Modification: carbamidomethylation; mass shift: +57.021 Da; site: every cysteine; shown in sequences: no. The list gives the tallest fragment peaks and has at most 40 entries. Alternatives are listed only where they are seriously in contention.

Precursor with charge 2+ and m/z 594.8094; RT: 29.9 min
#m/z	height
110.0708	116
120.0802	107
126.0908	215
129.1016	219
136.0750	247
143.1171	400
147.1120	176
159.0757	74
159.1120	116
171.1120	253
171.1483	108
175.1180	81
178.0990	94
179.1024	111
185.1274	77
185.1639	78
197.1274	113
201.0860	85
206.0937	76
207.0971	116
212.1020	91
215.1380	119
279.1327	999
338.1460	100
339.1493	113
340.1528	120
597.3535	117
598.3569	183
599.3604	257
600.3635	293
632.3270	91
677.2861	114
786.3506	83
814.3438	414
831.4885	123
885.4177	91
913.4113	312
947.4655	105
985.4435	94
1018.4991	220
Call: AVADTVEDLGAK
How sure: more likely than not
Precursor neutral mass: 1187.604 Da
Fragment assignments:
  147.1120 y1
  632.3270 y6
  947.4655 y9
  1018.4991 y10
  171.1120 b2
  129.1016 y1-H2O
  143.1171 a2

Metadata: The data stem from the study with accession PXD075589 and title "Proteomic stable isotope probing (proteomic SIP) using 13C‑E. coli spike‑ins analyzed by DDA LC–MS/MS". Experimental condition: organism: mouse gut microbiome with Escherichia coli spike-in; material: feces peptides spiked with E. coli peptides; treatment: 13C-labeled E. coli peptide spike-in; dose: 50 atom% 13C. The enzyme used for digestion was trypsin. Tandem mass spectra were obtained on Orbitrap Fusion by means of HCD fragmentation.